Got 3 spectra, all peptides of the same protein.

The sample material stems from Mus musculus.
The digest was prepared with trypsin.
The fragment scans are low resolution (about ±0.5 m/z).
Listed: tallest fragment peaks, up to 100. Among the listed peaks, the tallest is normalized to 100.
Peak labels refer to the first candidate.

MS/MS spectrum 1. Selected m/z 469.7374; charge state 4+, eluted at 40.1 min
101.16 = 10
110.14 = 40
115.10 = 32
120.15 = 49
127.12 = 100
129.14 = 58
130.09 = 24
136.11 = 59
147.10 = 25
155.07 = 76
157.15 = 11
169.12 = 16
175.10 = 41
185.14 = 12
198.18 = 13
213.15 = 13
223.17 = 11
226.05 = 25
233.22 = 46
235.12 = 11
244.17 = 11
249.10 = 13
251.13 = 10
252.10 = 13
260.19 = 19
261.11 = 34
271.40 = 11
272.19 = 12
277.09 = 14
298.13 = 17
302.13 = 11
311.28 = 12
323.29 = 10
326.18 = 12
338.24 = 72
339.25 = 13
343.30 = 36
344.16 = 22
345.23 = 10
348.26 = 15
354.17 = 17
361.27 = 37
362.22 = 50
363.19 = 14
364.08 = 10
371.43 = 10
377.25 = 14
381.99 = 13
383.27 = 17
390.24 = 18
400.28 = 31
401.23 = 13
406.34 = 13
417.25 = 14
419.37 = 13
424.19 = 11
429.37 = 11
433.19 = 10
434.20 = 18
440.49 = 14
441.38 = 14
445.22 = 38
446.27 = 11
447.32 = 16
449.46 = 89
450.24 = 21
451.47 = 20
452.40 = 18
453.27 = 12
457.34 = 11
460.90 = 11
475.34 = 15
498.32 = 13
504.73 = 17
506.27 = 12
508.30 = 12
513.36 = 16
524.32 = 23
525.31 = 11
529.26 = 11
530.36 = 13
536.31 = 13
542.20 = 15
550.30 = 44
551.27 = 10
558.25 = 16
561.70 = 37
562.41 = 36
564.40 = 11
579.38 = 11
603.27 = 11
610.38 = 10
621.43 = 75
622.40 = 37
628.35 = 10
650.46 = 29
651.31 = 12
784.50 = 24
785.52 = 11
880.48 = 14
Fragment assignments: {"y1+ +R": 175.10, "y4+ +PAG": 400.28, "y5+ +E": 529.26, "y8++ +PDR": 449.46, "y9++ +Q": 513.36, "y10++ +P": 561.70, "b3+ +FC[+57.0215]H": 445.22, "b4+ +L": 558.25, "H immonium": 110.14, "F immonium": 120.15, "b3+ 13C": 446.27}
Best hit: FC[+57.0215]HLPVPQPDREPAGR
Confidence: secure, 99%
Close rivals: none

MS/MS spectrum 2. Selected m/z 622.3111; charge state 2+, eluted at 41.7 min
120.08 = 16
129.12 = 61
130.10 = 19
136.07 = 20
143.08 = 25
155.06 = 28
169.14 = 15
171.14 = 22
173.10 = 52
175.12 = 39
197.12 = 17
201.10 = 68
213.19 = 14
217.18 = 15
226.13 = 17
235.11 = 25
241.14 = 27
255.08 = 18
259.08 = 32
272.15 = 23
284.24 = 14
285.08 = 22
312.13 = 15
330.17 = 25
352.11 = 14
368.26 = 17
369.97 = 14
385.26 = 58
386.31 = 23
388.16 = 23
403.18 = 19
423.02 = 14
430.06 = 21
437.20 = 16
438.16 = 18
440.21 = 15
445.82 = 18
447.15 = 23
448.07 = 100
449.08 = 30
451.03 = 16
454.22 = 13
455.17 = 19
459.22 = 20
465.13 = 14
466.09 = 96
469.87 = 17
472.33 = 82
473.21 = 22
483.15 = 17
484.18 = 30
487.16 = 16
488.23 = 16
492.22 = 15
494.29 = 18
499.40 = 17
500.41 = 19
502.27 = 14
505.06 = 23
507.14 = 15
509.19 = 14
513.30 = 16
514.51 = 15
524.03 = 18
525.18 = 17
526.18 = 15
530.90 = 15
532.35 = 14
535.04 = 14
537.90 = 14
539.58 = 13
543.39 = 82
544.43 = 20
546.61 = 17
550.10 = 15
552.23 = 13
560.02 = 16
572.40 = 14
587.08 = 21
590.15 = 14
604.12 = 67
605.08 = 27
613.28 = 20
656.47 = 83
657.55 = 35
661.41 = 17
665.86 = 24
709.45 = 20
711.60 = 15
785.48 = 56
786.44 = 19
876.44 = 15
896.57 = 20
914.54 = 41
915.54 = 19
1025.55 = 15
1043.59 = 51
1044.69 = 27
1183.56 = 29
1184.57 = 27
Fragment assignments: {"y1+ +R": 175.12, "y3+ +PL": 385.26, "y4+ +S": 472.33, "y5+ +A": 543.39, "y6+ +L": 656.47, "y7+ +E": 785.48, "y8+ +E": 914.54, "y9+ +E": 1043.59, "y10++ +E": 587.08, "b2+ +AE": 201.10, "b3+ +E": 330.17, "b4+ +E": 459.22, "y3-NH3+": 368.26, "y9-H2O+": 1025.55, "b3-H2O+": 312.13, "a2+": 173.10, "precursor-H2O++": 613.28, "y4+ 13C": 473.21, "y5+ 13C": 544.43, "y6+ 13C": 657.55, "y7+ 13C": 786.44, "y8+ 13C": 915.54, "y9+ 13C": 1044.69}
Best hit: AEEEELASPLR
Confidence: secure, 99%
Close rivals: none

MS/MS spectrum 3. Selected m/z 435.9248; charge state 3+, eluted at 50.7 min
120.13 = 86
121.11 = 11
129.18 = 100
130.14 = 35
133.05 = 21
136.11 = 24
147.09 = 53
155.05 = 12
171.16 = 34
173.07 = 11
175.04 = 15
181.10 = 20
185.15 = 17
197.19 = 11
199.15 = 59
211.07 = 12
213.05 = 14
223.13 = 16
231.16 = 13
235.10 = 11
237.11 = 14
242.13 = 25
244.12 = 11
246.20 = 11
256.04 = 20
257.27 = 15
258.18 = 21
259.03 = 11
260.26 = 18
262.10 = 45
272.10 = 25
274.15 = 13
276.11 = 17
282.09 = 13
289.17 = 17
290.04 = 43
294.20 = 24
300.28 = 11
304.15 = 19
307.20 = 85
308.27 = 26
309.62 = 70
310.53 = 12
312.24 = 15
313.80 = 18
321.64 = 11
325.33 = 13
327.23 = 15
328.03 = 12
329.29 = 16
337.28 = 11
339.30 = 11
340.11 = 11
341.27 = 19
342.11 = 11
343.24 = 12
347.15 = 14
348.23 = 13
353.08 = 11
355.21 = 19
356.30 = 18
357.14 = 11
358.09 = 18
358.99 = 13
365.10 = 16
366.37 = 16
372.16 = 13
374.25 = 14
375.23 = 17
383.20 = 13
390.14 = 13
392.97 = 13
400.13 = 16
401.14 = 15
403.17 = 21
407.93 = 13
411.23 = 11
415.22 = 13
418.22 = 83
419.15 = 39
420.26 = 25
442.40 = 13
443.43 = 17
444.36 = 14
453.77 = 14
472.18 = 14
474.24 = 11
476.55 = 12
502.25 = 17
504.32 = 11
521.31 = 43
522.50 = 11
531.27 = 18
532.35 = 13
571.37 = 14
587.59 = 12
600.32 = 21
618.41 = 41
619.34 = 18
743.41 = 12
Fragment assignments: {"y1+ +K": 147.09, "y2+ +C[+57.0215]": 307.20, "y3+ +I": 420.26, "y4+ +T": 521.31, "y5+ +P": 618.41, "y5++": 309.62, "b2+ +IK": 242.13, "b3+ +V": 341.27, "b3++": 171.16, "b5++ +VF": 294.20, "y1-H2O+": 129.18, "y2-H2O+": 289.17, "y4-NH3+": 504.32, "F immonium": 120.13, "y4+ 13C": 522.50, "y5+ 13C": 619.34}
Best hit: IKVVFTPTIC[+57.0215]K
Confidence: secure, 99%
Close rivals: none

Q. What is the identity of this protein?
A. Latent-transforming growth factor beta-binding protein 2 (Ltbp2, O08999).